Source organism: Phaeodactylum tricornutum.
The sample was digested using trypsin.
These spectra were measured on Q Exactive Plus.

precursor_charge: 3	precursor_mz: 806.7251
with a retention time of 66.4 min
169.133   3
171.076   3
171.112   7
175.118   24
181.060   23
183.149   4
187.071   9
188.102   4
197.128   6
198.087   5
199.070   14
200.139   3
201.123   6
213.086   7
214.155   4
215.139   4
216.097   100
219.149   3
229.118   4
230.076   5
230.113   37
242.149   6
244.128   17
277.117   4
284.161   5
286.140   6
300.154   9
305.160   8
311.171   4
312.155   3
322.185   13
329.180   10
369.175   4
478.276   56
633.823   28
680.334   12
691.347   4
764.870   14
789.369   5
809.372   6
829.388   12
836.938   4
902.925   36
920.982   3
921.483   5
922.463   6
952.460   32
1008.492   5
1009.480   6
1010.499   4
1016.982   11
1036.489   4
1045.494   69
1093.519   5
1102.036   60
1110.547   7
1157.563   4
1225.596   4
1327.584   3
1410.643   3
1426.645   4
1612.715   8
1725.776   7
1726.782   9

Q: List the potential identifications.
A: SQLGEVFEFDRTSLESDGVFR
ID confidence: 0.99

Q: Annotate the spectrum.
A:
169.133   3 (?)
171.076   3 (?)
171.112   7 (internal-LG)
175.118   24 (y1)
181.060   23 (?)
183.149   4 (?)
187.071   9 (internal-GE)
188.102   4 (a2)
197.128   6 (?)
198.087   5 (b2-H2O)
199.070   14 (b2-NH3)
200.139   3 (?)
201.123   6 (internal-SL)
213.086   7 (?)
214.155   4 (internal-QL-CO)
215.139   4 (?)
216.097   100 (b2)
219.149   3 (?)
229.118   4 (internal-EV)
230.076   5 (?)
230.113   37 (?)
242.149   6 (internal-QL)
244.128   17 (?)
277.117   4 (internal-FE)
284.161   5 (?)
286.140   6 (internal-GEV)
300.154   9 (internal-LGE)
305.160   8 (y2-NH3)
311.171   4 (b3-H2O)
312.155   3 (b3-NH3)
322.185   13 (y2)
329.180   10 (b3)
369.175   4 (b4-NH3)
478.276   56 (y4)
633.823   28 (y11++)
680.334   12 (y6)
691.347   4 (?)
764.870   14 (y13++)
789.369   5 (?)
809.372   6 (y7)
829.388   12 (y14++)
836.938   4 (?)
902.925   36 (y15++)
920.982   3 (?)
921.483   5 (?)
922.463   6 (y8)
952.460   32 (y16++)
1008.492   5 (?)
1009.480   6 (y9)
1010.499   4 (?)
1016.982   11 (y17++)
1036.489   4 (y18-H2O++)
1045.494   69 (y18++)
1093.519   5 (y10-NH3)
1102.036   60 (y19++)
1110.547   7 (y10)
1157.563   4 (y20-NH3++)
1225.596   4 (?)
1327.584   3 (?)
1410.643   3 (?)
1426.645   4 (?)
1612.715   8 (?)
1725.776   7 (?)
1726.782   9 (?)

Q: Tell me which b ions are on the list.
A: b2 and b3.